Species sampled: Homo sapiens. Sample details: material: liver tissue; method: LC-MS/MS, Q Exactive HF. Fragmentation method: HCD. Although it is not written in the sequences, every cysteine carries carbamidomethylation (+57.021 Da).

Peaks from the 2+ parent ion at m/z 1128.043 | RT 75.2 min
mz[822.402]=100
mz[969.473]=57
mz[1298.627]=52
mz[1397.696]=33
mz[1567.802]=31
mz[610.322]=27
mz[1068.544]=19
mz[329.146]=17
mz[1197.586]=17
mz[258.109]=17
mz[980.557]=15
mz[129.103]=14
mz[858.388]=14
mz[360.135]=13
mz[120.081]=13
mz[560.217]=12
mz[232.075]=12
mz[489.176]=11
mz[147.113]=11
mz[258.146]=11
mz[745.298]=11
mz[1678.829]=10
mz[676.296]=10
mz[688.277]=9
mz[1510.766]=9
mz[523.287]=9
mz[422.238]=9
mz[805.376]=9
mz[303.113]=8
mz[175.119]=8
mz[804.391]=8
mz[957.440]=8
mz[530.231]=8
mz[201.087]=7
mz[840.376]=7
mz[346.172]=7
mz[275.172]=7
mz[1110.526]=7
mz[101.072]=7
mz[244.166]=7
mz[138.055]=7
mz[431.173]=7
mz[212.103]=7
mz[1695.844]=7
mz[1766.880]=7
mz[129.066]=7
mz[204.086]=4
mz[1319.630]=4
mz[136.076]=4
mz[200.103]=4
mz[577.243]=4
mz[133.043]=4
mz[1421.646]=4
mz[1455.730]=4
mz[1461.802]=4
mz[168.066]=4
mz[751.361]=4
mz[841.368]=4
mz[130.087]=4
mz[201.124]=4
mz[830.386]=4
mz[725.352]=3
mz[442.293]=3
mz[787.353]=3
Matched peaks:
101.072  a2
120.081  imm(F)
129.066  b2
129.103  y1-H2O
130.087  y1-NH3
133.043  imm(C(cam))
147.113  y1
200.103  AQ internal
201.087  EA internal
201.124  VT internal
232.075  AC internal
258.109  b3
258.146  y2-NH3
275.172  y2
303.113  ACA internal
329.146  b4
360.135  CAQ internal
422.238  y3
431.173  ACAQ internal
489.176  b5
523.287  y4
560.217  b6
610.322  y5
676.296  PDSTFQ internal
688.277  b7
725.352  y6
745.298  b8
804.391  y7-H2O
805.376  y7-NH3
822.402  y7
830.386  a9
840.376  b9-H2O
858.388  b9
957.440  b10
969.473  y8
1068.544  y9
1197.586  y10
1298.627  y11
1397.696  y12
1510.766  y13
1567.802  y14
1678.829  y15-NH3
1695.844  y15
1766.880  y16
Top candidate: AGEACAQGLVTEVFPDSTFQK
Confidence: fairly high, 90%
Alternatives: none close
Mods: only the fixed ones
Molecular formula: C98H151N25O34S
Calculated monoisotopic mass: 2254.0576 Da
Explained intensity: 86%
Backbone bonds with an ion: 19 of 20
Protein match: Enoyl-CoA delta isomerase 2 (ECI2, O75521)
Organism: Homo sapiens